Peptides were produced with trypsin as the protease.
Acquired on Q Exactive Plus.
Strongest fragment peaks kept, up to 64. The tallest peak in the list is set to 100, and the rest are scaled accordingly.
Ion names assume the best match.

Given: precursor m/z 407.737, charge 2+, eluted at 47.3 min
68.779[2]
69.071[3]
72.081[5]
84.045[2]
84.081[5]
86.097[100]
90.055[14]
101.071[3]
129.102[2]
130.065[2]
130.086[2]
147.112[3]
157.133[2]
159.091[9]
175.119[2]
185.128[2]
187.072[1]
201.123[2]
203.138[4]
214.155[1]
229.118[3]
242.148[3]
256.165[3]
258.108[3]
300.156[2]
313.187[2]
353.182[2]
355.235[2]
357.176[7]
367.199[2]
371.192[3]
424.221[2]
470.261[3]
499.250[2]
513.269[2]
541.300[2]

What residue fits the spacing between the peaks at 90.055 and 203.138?
gap=113.083; residue=leucine or isoleucine (L/I); residue mass=113.084

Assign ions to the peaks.
V immonium = 72.081, E-H2O immonium = 84.045, L/I immonium = 86.097, y1 = 90.055, Q immonium = 101.071, y2-H2O = 185.128, a2 = 201.123, y2 = 203.138, internal QI-CO = 214.155, b2 = 229.118, internal QI = 242.148, y3-H2O = 256.165, internal EQ = 258.108, internal QIA = 313.187, internal EQI-H2O = 353.182, b3 = 357.176, internal EQI = 371.192, b4 = 470.261, b5 = 541.300

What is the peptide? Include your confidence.
VEQIAAIA
Chance of being right: 0.99